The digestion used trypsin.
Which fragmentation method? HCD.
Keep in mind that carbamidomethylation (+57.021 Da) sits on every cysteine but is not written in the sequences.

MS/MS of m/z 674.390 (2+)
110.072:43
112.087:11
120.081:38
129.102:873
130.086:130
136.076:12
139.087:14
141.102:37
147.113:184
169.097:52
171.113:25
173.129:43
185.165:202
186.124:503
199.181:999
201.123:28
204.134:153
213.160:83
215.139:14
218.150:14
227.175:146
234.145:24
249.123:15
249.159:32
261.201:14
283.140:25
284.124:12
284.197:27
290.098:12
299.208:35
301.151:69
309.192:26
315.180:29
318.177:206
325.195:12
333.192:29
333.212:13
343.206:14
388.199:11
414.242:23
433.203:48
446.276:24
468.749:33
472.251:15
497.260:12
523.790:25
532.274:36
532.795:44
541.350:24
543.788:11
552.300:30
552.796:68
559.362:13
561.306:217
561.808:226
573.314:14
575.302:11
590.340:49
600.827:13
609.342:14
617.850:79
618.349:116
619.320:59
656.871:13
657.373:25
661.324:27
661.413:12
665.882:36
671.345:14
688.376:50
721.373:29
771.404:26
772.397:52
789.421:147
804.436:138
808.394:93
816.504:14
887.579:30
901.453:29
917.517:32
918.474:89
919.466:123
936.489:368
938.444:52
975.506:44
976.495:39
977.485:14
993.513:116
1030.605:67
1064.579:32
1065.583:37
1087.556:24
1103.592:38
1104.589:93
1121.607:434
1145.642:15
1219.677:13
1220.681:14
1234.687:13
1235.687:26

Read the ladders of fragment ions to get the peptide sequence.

The 2+ precursor at m/z 674.390 corresponds to a neutral mass of 1346.765 Da.

y series read C-terminus first; origin at water plus a proton (19.018):
y1 147.113: +128.095 = K
y2 204.134: +57.021 = G
y3 318.177: +114.043 = N
y4 433.203: +115.026 = D
y5 532.274: +99.071 = V
y6 688.376: +156.102 = R
y7 789.421: +101.045 = T
y8 936.489: +147.068 = F
y9 1064.579: +128.090 = K
y10 1121.607: +57.028 = G
y11 1234.687: +113.080 = L/I
From the final y ion to the whole peptide (MH+): 113.09 = L/I

b fragments, read from the N-terminus, starting with one proton (1.007):
b2 227.175: +226.168 = perhaps L/I + L/I
b3 284.197: +57.022 = G
b5 559.362: +275.165 = tentatively F + K, order unknown
b7 816.504: +257.142 = tentatively E + K, or R + T, order unknown
b9 1030.605: +214.101 = tentatively D + V, order unknown
Final b -> MH+ less water: 299.16 = tentatively L/I + W, order unknown

Calculated mass 1346.767 Da; matched peptide LIGKFTRVDNGK. The masses do not tell L from I, so that choice is not read from the ladders.

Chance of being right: 99%
Peak assignments: 147.113 [y(1)], 204.134 [y(2)], 318.177 [y(3)], 433.203 [y(4)], 532.274 [y(5)], 688.376 [y(6)], 789.421 [y(7)], 936.489 [y(8)], 468.749 [y(8)²⁺], 1064.579 [y(9)], 532.795 [y(9)²⁺], 1121.607 [y(10)], 561.306 [y(10)²⁺], 1234.687 [y(11)], 617.850 [y(11)²⁺], 227.175 [b(2)], 284.197 [b(3)], 559.362 [b(5)], 816.504 [b(7)], 1030.605 [b(9)], 129.102 [y(1)-H2O], 130.086 [y(1)-NH3], 186.124 [y(2)-H2O], 301.151 [y(3)-NH3], 671.345 [y(6)-NH3], 771.404 [y(7)-H2O], 772.397 [y(7)-NH3], 918.474 [y(8)-H2O], 919.466 [y(8)-NH3], 523.790 [y(9)-H2O²⁺], 1103.592 [y(10)-H2O], 1104.589 [y(10)-NH3], 552.300 [y(10)-H2O²⁺], 552.796 [y(10)-NH3²⁺], 541.350 [b(5)-H2O], 199.181 [a(2)], 665.882 [parent-NH3²⁺], 171.113 [internal-IG], 249.123 [internal-FT], 299.208 [internal-IGK], 333.192 [internal-GKF], 446.276 [internal-IGKF], 472.251 [internal-TRVD], 112.087 [imm R-NH3], 120.081 [imm F], 561.808 [y(10)²⁺+i], 618.349 [y(11)²⁺+i], 1065.583 [y(9)+i]